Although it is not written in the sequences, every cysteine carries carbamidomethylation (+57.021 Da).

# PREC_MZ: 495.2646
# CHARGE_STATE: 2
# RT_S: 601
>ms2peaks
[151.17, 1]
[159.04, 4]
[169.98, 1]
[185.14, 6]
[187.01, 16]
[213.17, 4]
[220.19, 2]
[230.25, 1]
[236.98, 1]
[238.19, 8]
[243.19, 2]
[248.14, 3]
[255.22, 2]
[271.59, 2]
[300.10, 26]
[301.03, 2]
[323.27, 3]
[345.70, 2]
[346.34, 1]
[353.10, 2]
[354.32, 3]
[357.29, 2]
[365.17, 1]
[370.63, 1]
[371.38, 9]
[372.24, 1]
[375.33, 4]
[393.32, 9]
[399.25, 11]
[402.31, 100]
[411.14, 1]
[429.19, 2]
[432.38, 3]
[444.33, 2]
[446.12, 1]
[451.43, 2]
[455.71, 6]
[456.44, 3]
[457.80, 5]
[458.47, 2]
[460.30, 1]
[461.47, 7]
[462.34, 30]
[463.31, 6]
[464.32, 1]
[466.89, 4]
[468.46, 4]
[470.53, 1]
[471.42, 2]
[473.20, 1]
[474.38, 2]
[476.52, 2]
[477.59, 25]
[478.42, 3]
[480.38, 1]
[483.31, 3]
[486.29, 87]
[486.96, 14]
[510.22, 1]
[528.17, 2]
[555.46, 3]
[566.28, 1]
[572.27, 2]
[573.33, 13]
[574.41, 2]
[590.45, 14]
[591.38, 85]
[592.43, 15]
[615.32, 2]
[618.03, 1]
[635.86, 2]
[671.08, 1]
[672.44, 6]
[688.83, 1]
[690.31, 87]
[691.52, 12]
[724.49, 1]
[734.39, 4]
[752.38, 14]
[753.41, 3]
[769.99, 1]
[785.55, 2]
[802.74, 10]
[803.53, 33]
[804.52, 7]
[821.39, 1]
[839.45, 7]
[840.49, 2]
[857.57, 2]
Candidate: GELVESHSK(+4)
Assignment confidence: confident
Also possible: none close
Modifications: a SILAC label on K9
Formula: C41H64[2H]4N12O16
Calculated mass: 988.5127 Da
Matched intensity: 75%
Backbone bonds with an ion: 8 of 8
Taxon: Saccharomyces cerevisiae
Marked peaks: 238.19: y2, 375.33: y3, 462.34: y4, 591.38: y5, 690.31: y6, 345.70: y6++, 803.53: y7, 402.31: y7++, 466.89: y8++, 187.01: b2, 300.10: b3, 399.25: b4, 528.17: b5, 752.38: b7, 839.45: b8, 444.33: y4-H2O, 573.33: y5-H2O, 672.44: y6-H2O, 785.55: y7-H2O, 393.32: y7-H2O++, 734.39: b7-H2O, 159.04: a2, 486.29: precursor-H2O++, 463.31: y4 13C, 574.41: y5-H2O 13C, 592.43: y5 13C, 753.41: b7 13C, 804.52: y7 13C, 840.49: b8 13C

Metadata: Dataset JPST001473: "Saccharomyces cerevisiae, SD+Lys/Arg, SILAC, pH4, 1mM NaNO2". The sample is from Saccharomyces cerevisiae. Light (control) and heavy Arg/Lys (nitrite-treated) whole-cell protein mixed equally, non-reducing SDS-PAGE, gel slices reduced, alkylated, trypsin-digested; nano-LC C18 gradient on LTQ-Orbitrap XL, top-3 CID MS/MS. Sample conditions: material: whole cells; medium: SD medium pH 4.0 with arginine and lysine; time: 1 h; extract: SDS-PAGE gel slice, trypsin digest; silac mix: light untreated control and heavy 1 mM NaNO2. Proteolysis: trypsin. The data were collected using CID fragmentation. Expect fragment mass errors of up to 0.5 m/z.